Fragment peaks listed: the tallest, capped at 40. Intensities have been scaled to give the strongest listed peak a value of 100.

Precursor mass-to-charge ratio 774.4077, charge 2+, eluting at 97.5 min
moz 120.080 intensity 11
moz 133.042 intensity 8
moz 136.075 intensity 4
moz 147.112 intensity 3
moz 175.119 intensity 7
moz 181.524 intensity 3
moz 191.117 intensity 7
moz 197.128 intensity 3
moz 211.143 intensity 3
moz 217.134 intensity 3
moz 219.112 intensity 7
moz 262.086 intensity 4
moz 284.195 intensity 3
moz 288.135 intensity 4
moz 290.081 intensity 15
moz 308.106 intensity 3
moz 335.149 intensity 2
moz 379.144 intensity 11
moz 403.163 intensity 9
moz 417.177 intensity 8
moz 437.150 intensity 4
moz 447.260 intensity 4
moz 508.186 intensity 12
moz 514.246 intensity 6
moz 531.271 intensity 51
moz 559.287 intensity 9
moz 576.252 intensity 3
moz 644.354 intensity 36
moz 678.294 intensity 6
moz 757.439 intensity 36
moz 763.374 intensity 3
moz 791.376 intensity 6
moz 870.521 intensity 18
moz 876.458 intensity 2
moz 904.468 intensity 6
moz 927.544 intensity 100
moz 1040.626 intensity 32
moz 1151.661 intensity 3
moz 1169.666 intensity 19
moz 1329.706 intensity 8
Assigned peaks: imm F = 120.080, imm C(cam) = 133.042, y1 = 175.119, a2 = 191.117, internal PV = 197.128, internal LP = 211.143, b2 = 219.112, internal C[+57.0215]E-CO = 262.086, internal IGL = 284.195, internal C[+57.0215]E = 290.081, internal FC[+57.0215] = 308.106, y2 = 335.149, b3 = 379.144, internal C[+57.0215]EI = 403.163, internal FC[+57.0215]E = 437.150, b4 = 508.186, y4-NH3 = 514.246, y4 = 531.271, y5 = 644.354, b6 = 678.294, y6 = 757.439, b7 = 791.376, y7 = 870.521, a8 = 876.458, b8 = 904.468, y8 = 927.544, y9 = 1040.626, y10-H2O = 1151.661, y10 = 1169.666, y11 = 1329.706
Best match: AFC[+57.0215]EIGLLLPVC[+57.0215]R, 0.99
Theoretical neutral mass: 1546.8000 Da; Mass error: +0.6 ppm; Bond coverage: 10 of 12; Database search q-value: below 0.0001; Observed mass: 1546.801 Da

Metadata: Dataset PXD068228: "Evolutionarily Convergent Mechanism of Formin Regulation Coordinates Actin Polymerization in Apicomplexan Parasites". Organism(s): Toxoplasma gondii ME49. Sample details: strain: ME49; extract: in-gel tryptic digest. Proteins were cut into peptides with trypsin. MS used: Orbitrap Eclipse.